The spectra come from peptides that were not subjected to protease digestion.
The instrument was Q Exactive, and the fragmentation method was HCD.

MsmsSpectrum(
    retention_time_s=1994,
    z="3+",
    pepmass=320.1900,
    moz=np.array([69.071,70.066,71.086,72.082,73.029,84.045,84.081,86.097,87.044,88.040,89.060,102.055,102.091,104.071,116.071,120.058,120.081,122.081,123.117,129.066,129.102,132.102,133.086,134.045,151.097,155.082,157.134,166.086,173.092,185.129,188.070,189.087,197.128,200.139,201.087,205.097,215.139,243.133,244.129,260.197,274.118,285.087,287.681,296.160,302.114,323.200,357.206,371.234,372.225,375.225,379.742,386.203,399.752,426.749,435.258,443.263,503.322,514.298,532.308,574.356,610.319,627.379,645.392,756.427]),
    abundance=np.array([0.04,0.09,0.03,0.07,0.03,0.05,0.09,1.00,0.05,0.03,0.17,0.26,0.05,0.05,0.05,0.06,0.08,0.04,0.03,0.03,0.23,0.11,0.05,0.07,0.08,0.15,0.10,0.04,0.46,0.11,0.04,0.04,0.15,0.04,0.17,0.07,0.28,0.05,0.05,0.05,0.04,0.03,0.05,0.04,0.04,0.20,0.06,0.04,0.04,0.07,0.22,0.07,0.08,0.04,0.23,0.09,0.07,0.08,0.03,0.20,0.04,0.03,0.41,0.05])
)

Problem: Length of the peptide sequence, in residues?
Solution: The peptide is 9 residues long.

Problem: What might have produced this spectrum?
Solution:
1. AEIAAKDKL, 99%

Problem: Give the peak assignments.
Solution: {"immonium E-H2O": 84.045, "immonium K-NH3": 84.081, "immonium L/I": 86.097, "immonium D": 88.040, "immonium E": 102.055, "y1": 132.102, "internal IA-CO": 157.134, "a2": 173.092, "internal IA": 185.129, "internal AK": 200.139, "b2": 201.087, "internal EI-CO": 215.139, "internal EI": 243.133, "internal KD": 244.129, "y2": 260.197, "y5++": 287.681, "b3-H2O": 296.160, "y6++": 323.200, "internal KDK": 372.225, "y3": 375.225, "y7++": 379.742, "internal AAKD": 386.203, "y8-H2O++": 435.258, "internal AKDK": 443.263, "y4": 503.322, "y5": 574.356, "y6-H2O": 627.379, "y6": 645.392}

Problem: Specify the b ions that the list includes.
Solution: b2.

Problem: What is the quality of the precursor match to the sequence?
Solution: The theoretical value, m/z 320.1904, yields a relative error of -1.4 ppm.

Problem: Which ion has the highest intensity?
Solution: The m/z 86.097 peak is immonium L/I, meaning the immonium ion of leucine or isoleucine.